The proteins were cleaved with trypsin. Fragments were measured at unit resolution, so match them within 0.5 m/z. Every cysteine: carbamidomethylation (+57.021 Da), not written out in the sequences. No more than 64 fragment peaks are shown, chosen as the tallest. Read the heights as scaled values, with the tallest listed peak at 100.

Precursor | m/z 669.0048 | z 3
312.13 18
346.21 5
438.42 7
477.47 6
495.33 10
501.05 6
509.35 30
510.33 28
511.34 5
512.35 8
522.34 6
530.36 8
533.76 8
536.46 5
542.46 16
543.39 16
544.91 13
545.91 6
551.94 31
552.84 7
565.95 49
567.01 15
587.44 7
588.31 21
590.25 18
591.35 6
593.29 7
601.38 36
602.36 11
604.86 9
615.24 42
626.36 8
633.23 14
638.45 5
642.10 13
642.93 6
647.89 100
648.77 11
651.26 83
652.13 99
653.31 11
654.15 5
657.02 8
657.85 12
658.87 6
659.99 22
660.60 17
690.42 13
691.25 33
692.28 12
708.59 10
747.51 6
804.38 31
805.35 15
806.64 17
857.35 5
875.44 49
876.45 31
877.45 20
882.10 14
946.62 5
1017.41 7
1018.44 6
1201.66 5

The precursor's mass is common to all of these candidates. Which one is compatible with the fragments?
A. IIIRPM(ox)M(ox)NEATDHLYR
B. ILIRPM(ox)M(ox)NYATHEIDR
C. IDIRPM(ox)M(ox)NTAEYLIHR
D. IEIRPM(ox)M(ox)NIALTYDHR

D: IEIRPM(ox)M(ox)NIALTYDHR. b and y ions that find a matching peak: 12 for A, 4 for B, 4 for C and 19 for D.

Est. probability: 99%
Labelled peaks:
  312.13 y2
  590.25 y4
  691.25 y5
  346.21 y5 2+
  804.38 y6
  875.44 y7
  438.42 y7 2+
  551.94 y9 2+
  747.51 y12 2+
  882.10 y14 2+
  588.31 y14 3+
  946.62 y15 2+
  512.35 b4
  1017.41 b8
  509.35 b8 2+
  565.95 b9 2+
  1201.66 b10
  601.38 b10 2+
  657.85 b11 2+
  708.59 b12 2+
  857.35 y7-H2O
  692.28 y5 iso1
  805.35 y6 iso1
  876.45 y7 iso1
  1018.44 b8 iso1